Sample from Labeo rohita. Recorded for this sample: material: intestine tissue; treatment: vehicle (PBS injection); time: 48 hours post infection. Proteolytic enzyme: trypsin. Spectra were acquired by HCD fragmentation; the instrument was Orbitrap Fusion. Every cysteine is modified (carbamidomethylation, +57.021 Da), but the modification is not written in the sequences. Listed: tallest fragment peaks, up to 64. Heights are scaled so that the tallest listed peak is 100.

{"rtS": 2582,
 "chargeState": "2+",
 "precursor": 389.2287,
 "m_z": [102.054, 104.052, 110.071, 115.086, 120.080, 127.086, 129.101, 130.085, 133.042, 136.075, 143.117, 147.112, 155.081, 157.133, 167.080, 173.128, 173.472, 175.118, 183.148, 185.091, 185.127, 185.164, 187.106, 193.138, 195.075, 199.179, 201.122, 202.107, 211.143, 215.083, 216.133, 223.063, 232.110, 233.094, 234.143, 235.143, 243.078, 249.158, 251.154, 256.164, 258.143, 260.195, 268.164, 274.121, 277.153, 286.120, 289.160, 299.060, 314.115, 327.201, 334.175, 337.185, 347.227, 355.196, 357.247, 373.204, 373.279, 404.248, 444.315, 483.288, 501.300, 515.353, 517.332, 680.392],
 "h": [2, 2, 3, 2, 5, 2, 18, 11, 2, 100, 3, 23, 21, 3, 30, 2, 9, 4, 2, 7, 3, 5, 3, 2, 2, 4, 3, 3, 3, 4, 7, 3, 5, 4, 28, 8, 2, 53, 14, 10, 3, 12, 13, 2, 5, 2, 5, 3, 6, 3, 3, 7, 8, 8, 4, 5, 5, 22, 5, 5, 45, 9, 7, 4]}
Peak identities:
147.112 y1
234.143 y2
347.227 y3
404.248 y4
501.300 y5
251.154 y5²⁺
277.153 b2
129.101 y1-H2O
130.085 y1-NH3
216.133 y2-H2O
483.288 y5-H2O
249.158 a2
127.086 int. PG-CO
155.081 int. PG
173.128 int. LS-CO
183.148 int. LP-CO
201.122 int. LS
211.143 int. LP
258.143 int. GLS
268.164 int. LPG
355.196 int. PGLS
136.075 imm. Y
Putative IDs:
* YLPGLSK: 0.99
Formula: C37H60N8O10
Calculated mass: 776.4432 Da
Error: -0.5 ppm
Share of listed intensity explained: 65%
Bond coverage: 5 of 6
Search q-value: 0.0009
Source protein: Carboxypeptidase (ROHU_028009, A0A498L5Q4)
Location: 26-32
Species: Labeo rohita
Measured neutral mass: 776.443 Da
Stretches of unproven order: Y1-L2